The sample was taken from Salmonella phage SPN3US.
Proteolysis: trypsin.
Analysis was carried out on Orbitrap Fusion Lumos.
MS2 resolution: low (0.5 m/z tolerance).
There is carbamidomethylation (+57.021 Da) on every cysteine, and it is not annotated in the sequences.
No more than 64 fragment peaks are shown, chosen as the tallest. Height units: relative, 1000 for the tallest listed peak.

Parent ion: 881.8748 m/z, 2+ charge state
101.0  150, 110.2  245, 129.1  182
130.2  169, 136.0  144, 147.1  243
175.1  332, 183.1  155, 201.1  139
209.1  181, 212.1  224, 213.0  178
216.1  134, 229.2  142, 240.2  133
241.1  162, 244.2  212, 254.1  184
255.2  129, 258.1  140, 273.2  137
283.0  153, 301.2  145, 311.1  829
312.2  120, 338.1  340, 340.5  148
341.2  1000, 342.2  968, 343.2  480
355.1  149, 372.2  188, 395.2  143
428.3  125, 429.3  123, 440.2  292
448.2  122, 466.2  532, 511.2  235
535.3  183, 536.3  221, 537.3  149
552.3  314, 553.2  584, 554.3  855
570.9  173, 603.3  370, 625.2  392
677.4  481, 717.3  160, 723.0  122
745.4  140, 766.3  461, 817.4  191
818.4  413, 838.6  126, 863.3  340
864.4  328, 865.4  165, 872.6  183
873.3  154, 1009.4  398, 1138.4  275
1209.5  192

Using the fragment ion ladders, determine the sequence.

For precursor m/z 881.8748 and charge 2+: neutral mass 1761.735 Da.

From the C-terminus, the y series, with water plus one proton (19.018) as its origin:
y1 175.1: +156.1 = R
y2 338.1: +163.0 = Y
y3 466.2: +128.1 = K/Q
y4 603.3: +137.1 = H
y5 766.3: +163.0 = Y
y7 1009.4: +243.1 = maybe D + K/Q, or E + N, or G + W, or R + S; order not shown
y8 1138.4: +129.0 = E
y9 1209.5: +71.1 = A
Last y ion to whole peptide (MH+): 553.2 = a gap, left open

With a proton (1.007) as the starting point, the b ladder from the N-terminus reads:
b? 183.1: +182.1 = a gap, left open
b? 311.1: +128.0 = K/Q
b? 440.2: +129.1 = E
b? 554.3: +114.1 = N
b? 625.2: +70.9 = A

From these steps alone: [182.1](K/Q)ENAE[243.1]YH(K/Q)YR.

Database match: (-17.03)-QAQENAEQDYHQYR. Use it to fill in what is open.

The gap of 182.1 is (-17.03)-QA, calculated 182.069.
The gap of 243.1 is QD, calculated 243.086.
Peptide mass: 1761.734 Da (calculated).

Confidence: secure
Fragment annotation: 110.2 imm(H) | 136.0 imm(Y) | 175.1 y(1) | 183.1 b(2) | 283.0 a(3) | 311.1 b(3) | 338.1 y(2) | 440.2 b(4) | 448.2 y(3)-H2O | 466.2 y(3) | 554.3 b(5) | 603.3 y(4) | 625.2 b(6) | 766.3 y(5) | 863.3 y(6)-H2O | 1009.4 y(7) | 1138.4 y(8) | 1209.5 y(9)